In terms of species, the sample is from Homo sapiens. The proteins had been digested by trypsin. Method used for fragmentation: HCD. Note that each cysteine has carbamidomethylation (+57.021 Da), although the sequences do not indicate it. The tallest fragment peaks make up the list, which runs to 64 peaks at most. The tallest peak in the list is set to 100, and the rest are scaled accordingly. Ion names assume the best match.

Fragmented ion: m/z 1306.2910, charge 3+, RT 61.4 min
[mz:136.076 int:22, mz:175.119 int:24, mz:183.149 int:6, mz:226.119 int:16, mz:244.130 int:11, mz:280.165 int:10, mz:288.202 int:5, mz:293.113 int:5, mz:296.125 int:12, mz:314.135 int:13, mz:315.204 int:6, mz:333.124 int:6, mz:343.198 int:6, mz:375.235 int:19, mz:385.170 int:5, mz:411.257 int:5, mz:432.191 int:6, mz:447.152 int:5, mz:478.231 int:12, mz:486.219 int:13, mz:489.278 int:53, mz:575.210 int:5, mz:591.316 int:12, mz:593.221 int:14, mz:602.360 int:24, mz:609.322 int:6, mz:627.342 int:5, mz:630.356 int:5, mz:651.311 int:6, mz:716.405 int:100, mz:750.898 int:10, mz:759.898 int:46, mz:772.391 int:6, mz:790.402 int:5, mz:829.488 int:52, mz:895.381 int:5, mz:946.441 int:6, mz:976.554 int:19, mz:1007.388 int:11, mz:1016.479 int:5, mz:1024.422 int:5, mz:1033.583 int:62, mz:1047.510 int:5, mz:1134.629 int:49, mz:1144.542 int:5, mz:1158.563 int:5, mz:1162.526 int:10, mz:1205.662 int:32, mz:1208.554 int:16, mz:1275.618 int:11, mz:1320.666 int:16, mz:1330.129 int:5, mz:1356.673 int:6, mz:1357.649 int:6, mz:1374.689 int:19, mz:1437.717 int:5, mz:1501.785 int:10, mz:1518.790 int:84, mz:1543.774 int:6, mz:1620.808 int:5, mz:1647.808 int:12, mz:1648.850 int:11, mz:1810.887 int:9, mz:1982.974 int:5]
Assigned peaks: immonium Y = 136.08, y1 = 175.12, y2 = 288.20, int YE = 293.11, b3-H2O = 296.13, b3 = 314.14, y3 = 375.24, int PTDA = 385.17, int SLYN = 478.23, int NEEL = 486.22, y4 = 489.28, y5 = 602.36, b6-H2O = 609.32, b6 = 627.34, y6 = 716.41, y14-H2O++ = 750.90, y14++ = 759.90, b7-H2O = 772.39, b7 = 790.40, y7 = 829.49, y8 = 976.55, y9 = 1033.58, y19-NH3++ = 1047.51, y10 = 1134.63, b10 = 1162.53, y11 = 1205.66, b11 = 1275.62, y12 = 1320.67, b12-H2O = 1356.67, b12-NH3 = 1357.65, b12 = 1374.69, y14-NH3 = 1501.79, y14 = 1518.79, y15 = 1647.81, y16 = 1810.89, y18 = 1982.97
Candidate sequences: {"ESPLSLYNEELVSMN(deam)VQGDYEPTDATGFININSLR": "40%", "ESPLSLYNEELVSMNVQGDYEPTDATGFININSLR selected as M+1": "35%", "ESPLSLYNEELVSMNVQ(deam)GDYEPTDATGFININSLR": "25%"}
Neutral mass: 3915.851 Da